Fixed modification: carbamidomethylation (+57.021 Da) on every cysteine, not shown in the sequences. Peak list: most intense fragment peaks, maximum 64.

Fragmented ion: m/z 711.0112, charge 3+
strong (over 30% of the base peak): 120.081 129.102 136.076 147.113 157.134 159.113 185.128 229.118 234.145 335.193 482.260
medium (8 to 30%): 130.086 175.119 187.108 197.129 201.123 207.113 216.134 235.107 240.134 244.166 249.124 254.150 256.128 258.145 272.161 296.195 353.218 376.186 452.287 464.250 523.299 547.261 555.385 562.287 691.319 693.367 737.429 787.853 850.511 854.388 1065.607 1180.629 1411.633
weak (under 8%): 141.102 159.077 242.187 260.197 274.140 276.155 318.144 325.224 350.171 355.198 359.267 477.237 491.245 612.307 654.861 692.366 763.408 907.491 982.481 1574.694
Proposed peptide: LASVSVYADDQKYEASQEK
Certainty: almost certain
Runners-up: none in contention
Molecular formula: C92H143N23O35
Backbone bonds with an ion: 11 of 18
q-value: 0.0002
Protein: Glycosyl hydrolase, family 57 (TDE_1395, Q73MW1)
Position in protein: 527-545
Taxon: Treponema denticola
Observed mass: 2130.012 Da
Residues whose order the peaks leave open: L1-A2, V4-V6, A8-Q11, S16-Q17
Marked peaks: y1 (147.11); y2 (276.16); y4 (491.25); y5 (562.29); y6 (691.32); y7 (854.39); y8 (982.48); y12 (1411.63); y13 (1574.69); y13^2 (787.85); b2 (185.13); b3 (272.16); y1-H2O (129.10); y1-NH3 (130.09); y2-H2O (258.15); y9-NH3^2 (547.26); b3-H2O (254.15); b4-H2O (353.22); a2 (157.13); a3 (244.17); int. SVS-H2O (256.13); int. SVS (274.14); int. SVY (350.17); imm Y (136.08)

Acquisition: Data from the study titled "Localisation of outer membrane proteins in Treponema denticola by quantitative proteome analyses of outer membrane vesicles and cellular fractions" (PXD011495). This sample is of Treponema denticola ATCC 35405 origin. Digestion of the proteins employed trypsin. The instrument used was Q Exactive.